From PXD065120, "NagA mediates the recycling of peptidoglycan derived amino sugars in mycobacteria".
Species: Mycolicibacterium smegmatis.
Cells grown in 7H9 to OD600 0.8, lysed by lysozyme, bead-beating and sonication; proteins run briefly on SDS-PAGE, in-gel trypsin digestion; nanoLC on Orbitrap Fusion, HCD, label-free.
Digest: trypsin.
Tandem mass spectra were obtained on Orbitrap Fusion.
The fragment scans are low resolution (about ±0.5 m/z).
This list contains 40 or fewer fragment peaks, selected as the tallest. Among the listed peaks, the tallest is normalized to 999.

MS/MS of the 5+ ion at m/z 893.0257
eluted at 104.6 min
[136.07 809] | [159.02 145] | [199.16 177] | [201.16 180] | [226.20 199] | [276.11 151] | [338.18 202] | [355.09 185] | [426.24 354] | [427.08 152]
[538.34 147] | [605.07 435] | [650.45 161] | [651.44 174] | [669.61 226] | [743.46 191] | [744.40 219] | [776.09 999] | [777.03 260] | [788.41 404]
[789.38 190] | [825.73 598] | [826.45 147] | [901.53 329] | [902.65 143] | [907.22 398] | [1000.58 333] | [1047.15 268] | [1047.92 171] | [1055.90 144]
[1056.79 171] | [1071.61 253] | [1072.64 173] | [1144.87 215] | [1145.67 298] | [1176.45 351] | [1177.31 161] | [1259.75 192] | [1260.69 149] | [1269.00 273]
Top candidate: ENEAYWMGPRPDEHGPEDPGGVDLYVGGVEHAVLHLLYSR (highly likely)
Modified residues: none
Molecular formula: C199H290N54O62S
Precursor mass error: +0.0 ppm
Bond coverage: 12 of 39
Order not shown by the fragments: E1-D18, P19-D23, L24-Y25, G27-V29, L37-R40
Labelled peaks:
776.09 y14^2+
136.07 imm(Y)
825.73 y15^2+
605.07 y10^2+
788.41 y6
907.22 y16^2+ or b7-17
426.24 b4-18
1176.45 y22^2+
1000.58 y8
901.53 y7
1269.00 b23^2+
1071.61 y9
669.61 y11^2+
226.20 b2-18
1259.75 b23-18^2+
789.38 y6 isotope
355.09 b3-18
651.44 y5
1072.64 y9 isotope
538.34 y4
159.02 imm(W)
1055.90 b18^2+
902.65 y7 isotope